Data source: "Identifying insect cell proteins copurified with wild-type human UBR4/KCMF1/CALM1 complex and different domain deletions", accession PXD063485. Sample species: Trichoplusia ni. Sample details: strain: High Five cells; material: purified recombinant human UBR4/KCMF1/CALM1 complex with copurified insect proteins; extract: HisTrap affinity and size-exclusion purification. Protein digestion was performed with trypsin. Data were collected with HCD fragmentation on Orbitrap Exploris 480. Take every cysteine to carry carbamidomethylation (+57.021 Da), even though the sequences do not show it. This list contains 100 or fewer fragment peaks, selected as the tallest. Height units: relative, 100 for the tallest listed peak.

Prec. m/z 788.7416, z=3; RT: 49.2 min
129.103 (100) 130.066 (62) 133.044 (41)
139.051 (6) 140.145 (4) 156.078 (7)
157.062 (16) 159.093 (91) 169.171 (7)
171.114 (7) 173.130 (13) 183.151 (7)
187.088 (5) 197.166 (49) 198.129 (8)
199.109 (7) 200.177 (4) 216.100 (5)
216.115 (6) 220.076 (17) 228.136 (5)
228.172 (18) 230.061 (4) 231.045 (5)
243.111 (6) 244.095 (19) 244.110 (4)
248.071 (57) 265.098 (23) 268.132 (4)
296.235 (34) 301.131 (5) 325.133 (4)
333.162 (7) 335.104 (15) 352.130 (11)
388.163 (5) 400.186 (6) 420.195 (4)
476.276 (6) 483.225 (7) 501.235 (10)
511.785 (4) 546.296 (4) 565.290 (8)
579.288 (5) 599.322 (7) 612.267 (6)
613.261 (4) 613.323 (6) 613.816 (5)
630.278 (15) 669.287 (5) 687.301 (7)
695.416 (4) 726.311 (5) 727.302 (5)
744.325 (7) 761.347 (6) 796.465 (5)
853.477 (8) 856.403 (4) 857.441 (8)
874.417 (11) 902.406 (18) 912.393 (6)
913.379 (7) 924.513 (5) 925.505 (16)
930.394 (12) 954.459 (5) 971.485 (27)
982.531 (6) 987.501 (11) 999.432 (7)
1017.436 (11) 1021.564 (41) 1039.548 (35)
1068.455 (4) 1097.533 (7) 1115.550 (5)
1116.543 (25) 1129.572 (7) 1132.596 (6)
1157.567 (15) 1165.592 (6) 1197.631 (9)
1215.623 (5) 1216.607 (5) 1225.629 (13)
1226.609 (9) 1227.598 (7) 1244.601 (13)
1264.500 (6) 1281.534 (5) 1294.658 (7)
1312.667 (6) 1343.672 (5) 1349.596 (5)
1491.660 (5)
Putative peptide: KLQGGECTLEVQPATYISEIK (0.90)
Mods: only the fixed ones; Chemical formula: C103H170N26O35S; Precursor error: -0.5 ppm; Explained intensity: 22%; Backbone bonds with an ion: 8 of 20; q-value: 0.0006; Protein match: Ubiquitin-like protein 4A (LOC113502275, A0A7E5WFU9); Order not fixed by the main ion series: K1-T8, T15-I17, S18-K21
Peak identities:
129.10: y1-18
133.04: C(cam) immonium
476.28: y4
853.48: y7
856.40: b8-18
874.42: b8
924.51: y8
987.50: b9
1021.56: y9
1116.54: b10
1132.60: y10-17
1215.62: b11
1343.67: b12